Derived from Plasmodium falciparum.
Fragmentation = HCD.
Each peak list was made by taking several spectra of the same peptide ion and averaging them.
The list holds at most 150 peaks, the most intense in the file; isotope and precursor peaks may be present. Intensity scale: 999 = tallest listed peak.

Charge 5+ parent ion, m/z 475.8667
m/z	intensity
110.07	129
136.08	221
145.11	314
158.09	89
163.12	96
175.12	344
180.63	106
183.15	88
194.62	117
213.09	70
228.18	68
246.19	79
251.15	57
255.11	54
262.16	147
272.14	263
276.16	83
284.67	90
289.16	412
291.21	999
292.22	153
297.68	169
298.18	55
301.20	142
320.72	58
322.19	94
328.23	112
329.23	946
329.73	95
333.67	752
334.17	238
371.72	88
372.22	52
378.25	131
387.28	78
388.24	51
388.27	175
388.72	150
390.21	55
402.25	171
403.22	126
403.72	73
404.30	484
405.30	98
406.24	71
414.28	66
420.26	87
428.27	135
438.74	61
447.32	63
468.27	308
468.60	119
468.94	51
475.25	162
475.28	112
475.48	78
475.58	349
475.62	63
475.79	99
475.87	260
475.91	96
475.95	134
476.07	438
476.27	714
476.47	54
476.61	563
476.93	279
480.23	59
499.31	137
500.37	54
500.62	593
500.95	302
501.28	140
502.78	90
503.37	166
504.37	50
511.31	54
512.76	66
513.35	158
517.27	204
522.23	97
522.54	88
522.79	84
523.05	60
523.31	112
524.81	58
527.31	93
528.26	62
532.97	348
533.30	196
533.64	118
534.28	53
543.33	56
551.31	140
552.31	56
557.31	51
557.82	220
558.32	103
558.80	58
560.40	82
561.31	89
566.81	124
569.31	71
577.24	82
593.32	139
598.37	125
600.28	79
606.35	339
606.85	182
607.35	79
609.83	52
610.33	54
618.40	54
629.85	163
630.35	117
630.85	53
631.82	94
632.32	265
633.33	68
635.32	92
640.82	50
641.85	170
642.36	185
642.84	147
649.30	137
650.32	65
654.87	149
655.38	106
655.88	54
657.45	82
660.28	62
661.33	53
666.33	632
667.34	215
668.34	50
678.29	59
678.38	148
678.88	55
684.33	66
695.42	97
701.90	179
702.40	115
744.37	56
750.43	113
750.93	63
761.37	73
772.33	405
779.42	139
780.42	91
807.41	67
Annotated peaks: 175.12 (y1 +R) | 289.16 (y2 +N) | 403.22 (y5 2+ +K(+144.10)ED) | 517.27 (y7 2+ +LD) | 701.90 (y9 2+ +PK(+144.10)) | 468.27 (y9 3+) | 750.43 (y10 2+ +P) | 500.62 (y10 3+) | 532.97 (y11 3+ +P) | 388.24 (b2 +(+144.10)-RS) | 194.62 (b2 2+) | 551.31 (b3 +Y) | 276.16 (b3 2+) | 666.33 (b4 +D) | 333.67 (b4 2+) | 779.42 (b5 +I) | 390.21 (b5 2+) | 438.74 (b6 2+ +P) | 158.09 (y1-NH3) | 272.14 (y2-NH3) | 534.28 (b3-NH3) | 649.30 (b4-NH3) | 523.31 (a3) | 475.87 (precursor 5+) | 598.37 (int. PK(+144.10)LD) | 630.35 (int. LDK(+144.10)E) | 695.42 (int. PPK(+144.10)LD) | 136.08 (imm Y) | 145.11 (cleaved tag) | 334.17 (b4 2+ 13C) | 403.72 (y5 2+ 13C) | 468.60 (y9 3+ 13C) | 468.94 (y9 3+ 13C2) | 476.07 (precursor 5+ 13C) | 476.27 (precursor 5+ 13C2) | 476.47 (precursor 5+ 13C3) | 500.95 (y10 3+ 13C) | 501.28 (y10 3+ 13C2) | 533.30 (y11 3+ 13C) | 533.64 (y11 3+ 13C2) | 552.31 (b3 13C) | 667.34 (b4 13C) | 668.34 (b4 13C2) | 702.40 (y9 2+ 13C) | 750.93 (y10 2+ 13C) | 780.42 (b5 13C)
Proposed peptide: (+144.10)-RSYDIPPPK(+144.10)LDK(+144.10)EDNR [99%]
Modifications: an iTRAQ 4-plex tag on the N-terminus, an iTRAQ 4-plex tag on K9 and an iTRAQ 4-plex tag on K12
Elemental formula: C96[13C]9H171N28[15N]3O31
Monoisotopic mass: 2374.2970 Da
Backbone bonds with an ion: 10 of 15
Order not shown by the fragments: R1-S2, P8-K9, L10-D11, K12-D14